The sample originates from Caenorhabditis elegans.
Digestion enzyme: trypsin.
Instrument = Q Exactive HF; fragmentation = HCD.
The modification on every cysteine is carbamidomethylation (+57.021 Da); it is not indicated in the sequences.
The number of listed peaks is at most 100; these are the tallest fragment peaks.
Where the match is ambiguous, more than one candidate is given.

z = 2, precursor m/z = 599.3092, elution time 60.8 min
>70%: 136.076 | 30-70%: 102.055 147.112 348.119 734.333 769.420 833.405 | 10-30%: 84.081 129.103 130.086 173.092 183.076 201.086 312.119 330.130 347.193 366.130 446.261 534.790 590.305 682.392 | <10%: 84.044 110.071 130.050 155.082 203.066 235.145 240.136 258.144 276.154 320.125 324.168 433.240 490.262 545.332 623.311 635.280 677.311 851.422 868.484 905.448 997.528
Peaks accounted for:
ion	m/z
y1 +K	147.112
y2 +E	276.154
y3 +A	347.193
y4 +V	446.261
y5 +V	545.332
y6 +H	682.392
y7 +S	769.420
y8 +V	868.484
y9 +E	997.528
y10^2 +A	534.790
b2 +EA	201.086
b3 +E	330.130
b8	851.422
y1-H2O	129.103
y1-NH3	130.086
y2-H2O	258.144
y9-H2O^2	490.262
b2-H2O	183.076
b3-H2O	312.119
b6-H2O	635.280
b7-H2O	734.333
b8-H2O	833.405
a1	102.055
a2	173.092
prec-H2O^2	590.305
internal-VSH	324.168
Imm-E-H2O	84.044
Imm-K-NH3	84.081
Imm-H	110.071
Matches:
- EAEVSHVVAEK 0.99
Mods: none
Calculated monoisotopic mass: 1196.6037 Da
Error: +0.1 ppm
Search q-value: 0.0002
Source protein: Major facilitator superfamily associated domain-containing protein (mfsd-6, Q95Y88)
Position in protein: 345-355
Observed mass: 1196.604 Da
Order taken from the database: none